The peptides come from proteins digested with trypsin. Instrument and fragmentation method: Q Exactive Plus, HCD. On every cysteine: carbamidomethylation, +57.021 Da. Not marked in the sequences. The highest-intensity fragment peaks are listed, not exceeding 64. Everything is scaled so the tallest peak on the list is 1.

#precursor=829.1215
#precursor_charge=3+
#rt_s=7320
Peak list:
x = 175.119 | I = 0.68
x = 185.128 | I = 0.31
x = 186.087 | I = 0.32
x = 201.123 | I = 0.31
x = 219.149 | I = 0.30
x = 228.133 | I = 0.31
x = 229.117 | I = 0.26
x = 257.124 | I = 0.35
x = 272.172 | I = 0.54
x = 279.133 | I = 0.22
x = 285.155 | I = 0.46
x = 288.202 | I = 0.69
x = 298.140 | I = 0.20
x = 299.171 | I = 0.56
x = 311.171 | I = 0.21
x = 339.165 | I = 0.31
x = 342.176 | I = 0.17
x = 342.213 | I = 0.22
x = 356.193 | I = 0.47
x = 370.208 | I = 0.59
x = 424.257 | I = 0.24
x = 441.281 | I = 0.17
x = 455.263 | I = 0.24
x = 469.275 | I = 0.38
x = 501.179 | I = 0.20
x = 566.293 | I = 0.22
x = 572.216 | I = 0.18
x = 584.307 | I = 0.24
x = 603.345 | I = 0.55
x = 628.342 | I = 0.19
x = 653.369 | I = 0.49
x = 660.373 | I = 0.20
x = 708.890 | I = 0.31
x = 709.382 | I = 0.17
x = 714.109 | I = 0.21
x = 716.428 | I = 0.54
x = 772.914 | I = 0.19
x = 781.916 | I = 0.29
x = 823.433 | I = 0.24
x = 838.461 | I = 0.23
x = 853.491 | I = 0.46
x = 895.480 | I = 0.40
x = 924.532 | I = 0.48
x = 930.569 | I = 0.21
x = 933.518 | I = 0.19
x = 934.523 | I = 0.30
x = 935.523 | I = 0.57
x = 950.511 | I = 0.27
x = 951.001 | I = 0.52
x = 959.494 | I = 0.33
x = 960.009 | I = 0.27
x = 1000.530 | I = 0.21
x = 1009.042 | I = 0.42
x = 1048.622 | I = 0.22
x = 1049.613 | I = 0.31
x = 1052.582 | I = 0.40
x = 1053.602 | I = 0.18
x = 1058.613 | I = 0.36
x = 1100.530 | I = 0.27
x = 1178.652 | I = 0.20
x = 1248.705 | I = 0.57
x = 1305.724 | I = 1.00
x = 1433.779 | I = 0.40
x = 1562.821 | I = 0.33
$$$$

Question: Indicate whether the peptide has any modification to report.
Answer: Negative.

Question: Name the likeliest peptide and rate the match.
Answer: IANAVVQNLEQGPVQAHISEVIR (prob. 99%)

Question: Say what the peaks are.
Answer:
175.119,y1
288.202,y2
603.345,y5
716.428,y6
853.491,y7
924.532,y8
1248.705,y11
1305.724,y12
653.369,y12^2
1562.821,y14
781.916,y14^2
838.461,y15^2
895.480,y16^2
1009.042,y18^2
185.128,b2
299.171,b3
370.208,b4
469.275,b5
1052.582,b10
1433.779,b14
708.890,y13-NH3^2
772.914,y14-H2O^2
950.511,y17-H2O^2
951.001,y17-NH3^2
1000.530,y18-NH3^2
342.213,a4
441.281,a5
186.087,internal-AN
201.123,internal-IS
228.133,internal-VQ
229.117,internal-EV
257.124,internal-ANA
285.155,internal-NAV
342.176,internal-VQN
356.193,internal-QNL
455.263,internal-VQNL

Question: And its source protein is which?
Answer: Serine/threonine-protein phosphatase 6 regulatory subunit 2 (Ppp6r2, Q8R3Q2), residues 485 to 507.